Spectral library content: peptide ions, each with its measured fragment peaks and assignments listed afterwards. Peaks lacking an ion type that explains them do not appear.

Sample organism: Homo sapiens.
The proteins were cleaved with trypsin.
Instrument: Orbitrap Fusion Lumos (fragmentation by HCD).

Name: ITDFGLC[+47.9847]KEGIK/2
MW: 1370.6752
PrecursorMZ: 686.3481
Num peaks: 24
120.081 460 imm. F
129.102 533 y1-18
130.086 443 y1-17
147.113 779 y1
187.144 371 a2
197.129 150 b2-18
215.139 253 b2
217.082 116 int(TD)
260.197 173 y2
280.097 157 int(C[+47.9847]K)
312.157 218 b3-18
317.219 830 y3
320.125 174 int(DFG)
330.166 155 b3
409.141 104 int(C[+47.9847]KE)
421.174 100 int(TDFG)
428.252 292 y4-18
446.263 999 y4
521.768 163 y9^2+
534.260 182 b5
574.360 464 y5
725.350 336 y6
895.455 268 y8
1042.526 125 y9
Assignment confidence: 90%